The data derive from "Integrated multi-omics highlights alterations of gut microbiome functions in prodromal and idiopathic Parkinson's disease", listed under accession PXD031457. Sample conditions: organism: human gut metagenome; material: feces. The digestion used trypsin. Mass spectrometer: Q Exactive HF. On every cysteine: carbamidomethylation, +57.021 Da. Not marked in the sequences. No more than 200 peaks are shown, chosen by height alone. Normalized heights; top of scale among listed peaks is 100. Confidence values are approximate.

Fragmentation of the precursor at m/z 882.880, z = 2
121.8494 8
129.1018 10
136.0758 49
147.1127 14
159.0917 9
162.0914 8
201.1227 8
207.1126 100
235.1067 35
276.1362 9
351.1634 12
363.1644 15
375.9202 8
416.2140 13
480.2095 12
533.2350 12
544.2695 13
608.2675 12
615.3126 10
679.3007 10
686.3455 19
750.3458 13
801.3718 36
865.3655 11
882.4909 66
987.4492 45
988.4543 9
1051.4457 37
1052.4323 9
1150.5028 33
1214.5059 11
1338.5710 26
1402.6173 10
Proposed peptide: SFQSTYWDAAQEGM[Oxidation]K, probability 99%
Modified residues: oxidation on M14
Chemical formula: C77H109N19O27S
Calculated mass: 1763.7461 Da
Matched intensity: 78%
Cleavages seen: 11 of 14
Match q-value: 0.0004
Residues whose order the peaks leave open: S1-F2, S4-T5, G13-M14
Assigned peaks: 129.1018: y1-H2O | 136.0758: imm(Y) | 147.1127: y1 | 159.0917: imm(W) | 207.1126: a2 | 235.1067: b2 | 276.1362: y2-H2O | 351.1634: y3 | 363.1644: b3 | 416.2140: y4-CH4SO | 480.2095: y4 | 533.2350: b5-H2O | 544.2695: y5-CH4SO | 608.2675: y5 | 679.3007: y6 | 686.3455: y7-CH4SO | 750.3458: y7 | 801.3718: y8-CH4SO | 865.3655: y8 | 987.4492: y9-CH4SO | 988.4543: y9-CH4SO isotope | 1051.4457: y9 | 1150.5028: y10-CH4SO | 1214.5059: y10